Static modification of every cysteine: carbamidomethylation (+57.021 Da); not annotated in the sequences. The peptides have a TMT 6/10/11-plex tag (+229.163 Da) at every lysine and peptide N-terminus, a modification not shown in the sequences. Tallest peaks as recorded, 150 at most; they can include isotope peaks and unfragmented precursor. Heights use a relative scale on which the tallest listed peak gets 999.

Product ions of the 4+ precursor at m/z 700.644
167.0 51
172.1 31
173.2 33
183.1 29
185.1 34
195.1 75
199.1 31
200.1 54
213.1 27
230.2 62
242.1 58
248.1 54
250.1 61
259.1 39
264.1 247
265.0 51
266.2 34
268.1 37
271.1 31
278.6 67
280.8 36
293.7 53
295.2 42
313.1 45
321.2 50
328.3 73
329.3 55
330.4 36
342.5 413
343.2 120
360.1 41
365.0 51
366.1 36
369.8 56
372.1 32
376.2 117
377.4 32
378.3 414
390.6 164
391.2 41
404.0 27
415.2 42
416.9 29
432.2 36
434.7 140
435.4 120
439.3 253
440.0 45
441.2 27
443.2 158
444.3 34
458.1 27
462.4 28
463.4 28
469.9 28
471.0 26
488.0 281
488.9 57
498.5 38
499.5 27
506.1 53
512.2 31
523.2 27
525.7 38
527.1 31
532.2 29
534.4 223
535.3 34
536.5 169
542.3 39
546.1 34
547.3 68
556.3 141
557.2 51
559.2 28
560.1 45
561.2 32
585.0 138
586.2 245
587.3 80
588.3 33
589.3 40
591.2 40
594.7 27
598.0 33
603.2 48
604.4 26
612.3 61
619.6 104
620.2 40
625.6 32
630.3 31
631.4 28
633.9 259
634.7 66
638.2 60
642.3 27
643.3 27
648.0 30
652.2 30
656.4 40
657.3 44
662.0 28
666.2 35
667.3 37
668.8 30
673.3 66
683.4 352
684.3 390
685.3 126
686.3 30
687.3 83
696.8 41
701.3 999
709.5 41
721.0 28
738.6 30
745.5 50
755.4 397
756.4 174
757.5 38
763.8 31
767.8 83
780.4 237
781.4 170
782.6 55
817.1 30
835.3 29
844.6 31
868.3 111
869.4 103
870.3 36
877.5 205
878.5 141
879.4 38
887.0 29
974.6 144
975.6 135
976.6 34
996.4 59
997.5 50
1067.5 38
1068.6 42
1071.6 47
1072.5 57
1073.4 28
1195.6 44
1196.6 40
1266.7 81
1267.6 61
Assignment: AAALQALQAQAPTS(+79.97)PPPPPPPLK
Estimated confidence: 90%
Not ruled out: AAALQALQAQAPT(+79.97)SPPPPPPPLK (10%)
These differ only in where the modification sits.
Elemental formula: C120[13C]8H210N29[15N]2O36P | Monoisotopic mass: 2798.5501 Da | Explained intensity: 37% | Observed mass: 2798.547 Da
Annotation (first sequence): 372.1 = b2, 376.2 = y1, 377.4 = y1 isotope, 415.2 = a3, 439.3 = y6 2+, 443.2 = b3, 444.3 = b3 isotope, 488.0 = y7 2+, 556.3 = b4, 557.2 = b4 isotope, 585.0 = y9 2+, 586.2 = y3, 587.3 = y3 isotope, 633.9 = b11 2+, 656.4 = a5, 667.3 = b5-NH3, 683.4 = y4, 684.3 = b5, 685.3 = b5 isotope, 755.4 = b6, 756.4 = b6 isotope, 767.8 = y12 2+ or b14-H3PO4 2+, 780.4 = y5, 877.5 = y6, 878.5 = y6 isotope, 974.6 = y7, 996.4 = b8, 1067.5 = b9, 1071.6 = y8, 1195.6 = b10, 1196.6 = b10 isotope, 1266.7 = b11, 1267.6 = b11 isotope

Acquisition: Organism of origin: Homo sapiens. Lysates reduced, alkylated, methanol/chloroform precipitated, LysC/trypsin digested, TMT10plex labelled, pooled; Fe-NTA phosphopeptide enrichment; nanoLC C18 Orbitrap, SPS-MS3 (HCD) and a second HCD-MS2 ion-trap analysis. Experimental condition: material: liver biopsy; clinical group: chronic hepatitis C virus infection; treatment: before and after direct-acting antiviral therapy mixed in TMT plex. Instrument for these spectra: Orbitrap Fusion. Expect fragment mass errors of up to 0.5 m/z.